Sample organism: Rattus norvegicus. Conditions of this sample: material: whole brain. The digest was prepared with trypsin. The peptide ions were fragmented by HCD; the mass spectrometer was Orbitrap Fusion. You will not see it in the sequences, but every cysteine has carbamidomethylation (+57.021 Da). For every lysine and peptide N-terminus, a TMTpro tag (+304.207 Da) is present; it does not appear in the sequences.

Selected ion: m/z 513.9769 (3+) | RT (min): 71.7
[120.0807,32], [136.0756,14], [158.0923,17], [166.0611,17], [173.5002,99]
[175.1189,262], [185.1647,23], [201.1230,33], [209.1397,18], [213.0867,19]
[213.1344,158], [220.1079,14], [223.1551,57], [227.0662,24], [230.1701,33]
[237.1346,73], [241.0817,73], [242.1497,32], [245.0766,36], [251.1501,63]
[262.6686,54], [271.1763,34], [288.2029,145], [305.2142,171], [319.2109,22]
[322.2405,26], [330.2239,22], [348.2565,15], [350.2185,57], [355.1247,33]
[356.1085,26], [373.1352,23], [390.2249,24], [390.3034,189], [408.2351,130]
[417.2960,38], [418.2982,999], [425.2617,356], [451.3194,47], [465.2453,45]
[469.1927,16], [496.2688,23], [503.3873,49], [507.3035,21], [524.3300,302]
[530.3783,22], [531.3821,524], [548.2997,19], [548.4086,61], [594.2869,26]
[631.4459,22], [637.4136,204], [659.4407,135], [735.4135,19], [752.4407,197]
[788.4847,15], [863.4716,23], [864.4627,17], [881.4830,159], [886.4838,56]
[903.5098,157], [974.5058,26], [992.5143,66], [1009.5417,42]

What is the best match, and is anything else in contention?
LLQEDLVHIR
Chance of being right: 0.99

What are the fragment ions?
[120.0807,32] n/a, [136.0756,14] n/a, [158.0923,17] y1-NH3+, [166.0611,17] n/a, [173.5002,99] n/a
[175.1189,262] y1+, [185.1647,23] n/a, [201.1230,33] n/a, [209.1397,18] internal-VH-CO, [213.0867,19] n/a
[213.1344,158] y3++, [220.1079,14] n/a, [223.1551,57] internal-HI-CO, [227.0662,24] internal-ED-H2O, [230.1701,33] n/a
[237.1346,73] internal-VH, [241.0817,73] n/a, [242.1497,32] internal-LQ, [245.0766,36] internal-ED, [251.1501,63] internal-HI
[262.6686,54] y4++, [271.1763,34] y2-NH3+, [288.2029,145] y2+, [305.2142,171] cleaved tag, [319.2109,22] y5++
[322.2405,26] n/a, [330.2239,22] n/a, [348.2565,15] n/a, [350.2185,57] internal-LVH, [355.1247,33] internal-QED-H2O
[356.1085,26] n/a, [373.1352,23] internal-QED, [390.2249,24] n/a, [390.3034,189] a1+, [408.2351,130] y3-NH3+
[417.2960,38] n/a, [418.2982,999] b1+, [425.2617,356] y3+, [451.3194,47] n/a, [465.2453,45] internal-DLVH
[469.1927,16] n/a, [496.2688,23] y8-H2O++, [503.3873,49] a2+, [507.3035,21] y4-NH3+, [524.3300,302] y4+
[530.3783,22] n/a, [531.3821,524] b2+, [548.2997,19] n/a, [548.4086,61] n/a, [594.2869,26] n/a
[631.4459,22] a3+, [637.4136,204] y5+, [659.4407,135] b3+, [735.4135,19] y6-NH3+, [752.4407,197] y6+
[788.4847,15] b4+, [863.4716,23] y7-H2O+, [864.4627,17] y7-NH3+, [881.4830,159] y7+, [886.4838,56] b5-NH3+
[903.5098,157] b5+, [974.5058,26] n/a, [992.5143,66] y8-NH3+, [1009.5417,42] y8+